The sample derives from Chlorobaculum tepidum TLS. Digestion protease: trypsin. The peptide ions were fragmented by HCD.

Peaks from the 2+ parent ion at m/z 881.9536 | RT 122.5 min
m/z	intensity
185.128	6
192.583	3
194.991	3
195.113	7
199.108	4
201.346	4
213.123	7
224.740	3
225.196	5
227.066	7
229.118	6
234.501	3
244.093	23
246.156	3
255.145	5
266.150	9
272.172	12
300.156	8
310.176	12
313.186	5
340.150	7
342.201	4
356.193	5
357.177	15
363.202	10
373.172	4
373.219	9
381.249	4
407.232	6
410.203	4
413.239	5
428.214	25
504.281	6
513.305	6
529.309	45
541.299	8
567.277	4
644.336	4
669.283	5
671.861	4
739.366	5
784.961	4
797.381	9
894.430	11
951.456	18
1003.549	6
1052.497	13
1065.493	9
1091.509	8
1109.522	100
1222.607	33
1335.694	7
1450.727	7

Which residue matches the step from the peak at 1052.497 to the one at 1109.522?
Peak-to-peak difference 57.025; matches glycine (G), residue mass 57.021.

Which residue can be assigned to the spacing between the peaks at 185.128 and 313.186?
The separation is 128.058, consistent with glutamine (Q) at residue mass 128.059.

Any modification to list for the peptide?
No reportable modification.

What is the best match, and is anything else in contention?
  ALQDLIGTGSYDGVTPR | 99%

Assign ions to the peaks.
185.128: b_2
199.108: internal TP
229.118: internal DL
244.093: internal QD
255.145: y_2-NH3
272.172: y_2
313.186: b_3
342.201: internal DLI
356.193: y_3-NH3
357.177: internal LQD
373.172: internal DGVT
373.219: y_3
410.203: b_4-H2O
428.214: b_4
513.305: a_5
529.309: y_5
541.299: b_5
644.336: y_6
894.430: y_8
951.456: y_9
1052.497: y_10
1091.509: y_11-H2O
1109.522: y_11
1222.607: y_12
1335.694: y_13
1450.727: y_14